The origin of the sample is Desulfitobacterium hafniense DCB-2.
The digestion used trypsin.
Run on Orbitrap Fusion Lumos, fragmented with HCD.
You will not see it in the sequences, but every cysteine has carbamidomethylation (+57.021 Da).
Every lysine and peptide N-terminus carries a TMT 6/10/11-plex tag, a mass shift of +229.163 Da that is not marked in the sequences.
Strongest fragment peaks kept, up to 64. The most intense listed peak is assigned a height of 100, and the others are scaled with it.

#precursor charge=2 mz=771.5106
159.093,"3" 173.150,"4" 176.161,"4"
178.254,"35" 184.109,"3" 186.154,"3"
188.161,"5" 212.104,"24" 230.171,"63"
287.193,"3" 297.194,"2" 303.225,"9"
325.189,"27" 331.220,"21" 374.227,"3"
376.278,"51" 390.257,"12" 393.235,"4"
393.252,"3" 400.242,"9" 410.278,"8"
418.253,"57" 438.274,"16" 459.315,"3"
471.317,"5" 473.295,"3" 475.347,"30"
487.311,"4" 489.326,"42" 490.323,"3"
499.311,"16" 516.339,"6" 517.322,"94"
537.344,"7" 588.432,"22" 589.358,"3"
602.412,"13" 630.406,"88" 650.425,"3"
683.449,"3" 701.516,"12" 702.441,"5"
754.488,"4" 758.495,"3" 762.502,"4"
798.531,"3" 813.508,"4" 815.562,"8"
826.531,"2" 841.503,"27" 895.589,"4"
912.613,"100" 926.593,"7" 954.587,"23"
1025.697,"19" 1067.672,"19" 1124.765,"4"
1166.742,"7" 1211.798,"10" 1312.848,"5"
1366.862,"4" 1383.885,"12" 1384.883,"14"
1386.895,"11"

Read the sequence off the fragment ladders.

At charge 2+, a precursor m/z of 771.5106 gives a neutral mass of 1541.007 Da.

Reading from the C-terminal end, the y series starts at water plus a proton (19.018):
y1 376.278: +357.260 = K(+229.16)
y2 475.347: +99.069 = V
y3 588.432: +113.085 = L/I
y4 701.516: +113.084 = L/I
y5 815.562: +114.046 = N
y6 912.613: +97.051 = P
y7 1025.697: +113.084 = L/I
y8 1124.765: +99.068 = V
y9 1211.798: +87.033 = S
From: last y ion; to: whole peptide (MH+); difference: 330.22 = T with the terminal +229.16

Reading from the N-terminal end, the b series starts at a proton (1.007):
b1 331.220: +330.213 = T with the terminal +229.16
b2 418.253: +87.033 = S
b3 517.322: +99.069 = V
b4 630.406: +113.084 = L/I
b6 841.503: +211.097 = a gap that could be N + P
b7 954.587: +113.084 = L/I
b8 1067.672: +113.085 = L/I
b9 1166.742: +99.070 = V
From the last b ion to the whole peptide (MH+, less water): 357.26 = K(+229.16)

Result: TSVLPNLLVK, 1540.996 Da (calculated). Note that the steps do not separate L from I.

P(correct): 99%
Assignments: 912.613 (y6); 517.322 (b3); 630.406 (b4); 230.171 (tag ion); 418.253 (b2); 376.278 (y1); 489.326 (a3); 475.347 (y2); 841.503 (b6); 325.189 (internal LPN); 212.104 (internal PN); 954.587 (b7); 588.432 (y3); 331.220 (b1); 1025.697 (y7); 1067.672 (b8); 499.311 (b3-H2O); 438.274 (internal LPNL); 602.412 (a4); 701.516 (y4); 390.257 (a2); 1211.798 (y9); 303.225 (a1); 400.242 (b2-H2O); 815.562 (y5); 926.593 (a7); 1166.742 (b9); 537.344 (internal PNLLV); 895.589 (y6-NH3); 1124.765 (y8); 813.508 (a6); 762.502 (parent-H2O++); 798.531 (y5-NH3); 184.109 (internal PN-CO)